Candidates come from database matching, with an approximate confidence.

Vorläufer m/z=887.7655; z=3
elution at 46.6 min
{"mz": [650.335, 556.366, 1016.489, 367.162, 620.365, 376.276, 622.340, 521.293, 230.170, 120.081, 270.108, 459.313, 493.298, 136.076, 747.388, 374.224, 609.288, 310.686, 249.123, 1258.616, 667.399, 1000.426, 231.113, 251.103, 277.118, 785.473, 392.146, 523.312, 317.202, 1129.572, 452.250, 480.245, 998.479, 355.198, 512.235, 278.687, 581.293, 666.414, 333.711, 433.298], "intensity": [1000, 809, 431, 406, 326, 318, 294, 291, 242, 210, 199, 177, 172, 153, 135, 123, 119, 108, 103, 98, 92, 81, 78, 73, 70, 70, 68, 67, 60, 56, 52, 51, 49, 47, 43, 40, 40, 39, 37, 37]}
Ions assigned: imm(F) at 120.081; imm(Y) at 136.076; whole tag at 230.170; FE-CO internal at 249.123; PGD internal at 270.108; FE internal at 277.118; y_3-CH4SO 2+ at 278.687; y_3 2+ at 310.686; b_1 at 317.202; PPGD internal at 367.162; b_2 at 374.224; y_1 at 376.276; FED internal at 392.146; y_2-CH4SO at 459.313; PPGDI internal at 480.245; a_3 at 493.298; PGDIE internal at 512.235; b_3 at 521.293; y_2 at 523.312; y_3-CH4SO at 556.366; PPGDIE internal at 609.288; y_3 at 620.365; a_4 at 622.340; b_4 at 650.335; b_5 at 747.388; y_5-CH4SO at 785.473; b_8-H2O at 998.479; b_8 at 1016.489; b_9 at 1129.572; b_10 at 1258.616
Putative IDs:
#1 [+229.1629]-SGFEPPGDIEFEDYTQPM[+15.9949]K[+229.1629], high, 99%
Molecular formula: C114[13C]8H179N23[15N]2O39S
Monoisotopic mass: 2660.2722 Da
Precursor error: +0.9 ppm
Share of listed intensity explained: 92%
Cleavages seen: 11 of 18
Protein match: Formin-binding protein 1 (Fnbp1, Q8R511)
Protein's organism: Rattus norvegicus
Order taken from the database: P6-D8, F11-Q16

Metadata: The origin of the sample is Rattus norvegicus. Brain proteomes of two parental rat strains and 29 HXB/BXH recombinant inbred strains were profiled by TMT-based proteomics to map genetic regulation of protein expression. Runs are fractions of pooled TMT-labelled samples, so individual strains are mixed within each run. Sample details: material: whole brain. The proteins had been digested by trypsin. MS instrument: Orbitrap Fusion | fragmentation: HCD.